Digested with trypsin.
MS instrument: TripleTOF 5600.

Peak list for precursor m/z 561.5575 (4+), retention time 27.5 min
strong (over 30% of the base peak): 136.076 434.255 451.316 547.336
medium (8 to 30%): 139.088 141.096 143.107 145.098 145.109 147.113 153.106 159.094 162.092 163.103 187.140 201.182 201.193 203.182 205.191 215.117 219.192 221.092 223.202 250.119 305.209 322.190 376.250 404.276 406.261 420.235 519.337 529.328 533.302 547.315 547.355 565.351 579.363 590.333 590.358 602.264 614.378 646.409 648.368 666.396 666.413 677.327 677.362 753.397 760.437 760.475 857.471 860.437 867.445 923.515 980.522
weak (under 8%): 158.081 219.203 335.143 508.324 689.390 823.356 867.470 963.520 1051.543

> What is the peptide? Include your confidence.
{"(itraq8)-ELVNYGANVNAQSQK(itraq8)": 0.99}

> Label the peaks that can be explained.
136.076 (imm Y), 221.092 (int. YG), 406.261 (a1), 434.255 (b1), 451.316 (y1), 519.337 (a2), 529.328 (b2-18), 547.336 (b2), 646.409 (b3), 666.413 (y3), 760.437 (b4), 923.515 (b5), 963.520 (b6-17), 980.522 (b6)

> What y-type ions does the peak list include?
y1 and y3.

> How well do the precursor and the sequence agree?
The expected m/z is 561.5615, making the error -7.0 ppm.

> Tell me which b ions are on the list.
b1, b2, b3, b4, b5 and b6.

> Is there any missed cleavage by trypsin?
Zero.